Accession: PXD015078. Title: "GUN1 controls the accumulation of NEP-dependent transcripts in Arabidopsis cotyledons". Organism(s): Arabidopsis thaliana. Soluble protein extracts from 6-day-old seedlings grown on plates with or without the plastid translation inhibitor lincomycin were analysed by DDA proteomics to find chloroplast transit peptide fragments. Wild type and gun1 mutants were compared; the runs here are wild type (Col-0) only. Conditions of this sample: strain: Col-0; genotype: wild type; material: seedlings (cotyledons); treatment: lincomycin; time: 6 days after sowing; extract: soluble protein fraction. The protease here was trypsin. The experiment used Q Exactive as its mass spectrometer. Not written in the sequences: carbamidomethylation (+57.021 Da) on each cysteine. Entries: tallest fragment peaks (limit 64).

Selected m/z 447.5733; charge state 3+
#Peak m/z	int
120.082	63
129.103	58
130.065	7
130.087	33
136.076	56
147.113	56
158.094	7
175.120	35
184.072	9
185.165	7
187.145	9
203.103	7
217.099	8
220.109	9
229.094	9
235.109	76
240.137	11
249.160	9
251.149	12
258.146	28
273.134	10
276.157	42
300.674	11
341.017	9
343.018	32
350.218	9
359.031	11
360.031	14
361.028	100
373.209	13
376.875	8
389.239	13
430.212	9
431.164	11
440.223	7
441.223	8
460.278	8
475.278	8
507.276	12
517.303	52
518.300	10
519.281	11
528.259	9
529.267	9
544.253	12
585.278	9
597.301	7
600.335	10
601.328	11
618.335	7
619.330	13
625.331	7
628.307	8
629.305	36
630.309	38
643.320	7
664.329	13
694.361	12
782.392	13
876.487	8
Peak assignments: y1-H2O 129.103, y1 147.113, y5 517.303, y2 276.157, y1-NH3 130.087, y2-H2O 258.146, y3 389.239, y6 664.329, y9^2 507.276, y6-CH4SO 600.335, b2 229.094, int(VHL) 350.218, y9-CH4SO^2 475.278, b8^2 441.223, y4 460.278, y8 876.487
Peptide candidates:
* NNVHLVM[Oxidation]GAIEK - confident
Calculated mass: 1339.6918 Da | Bond coverage: 9 of 11 | Residues the ladder does not order: L5-V6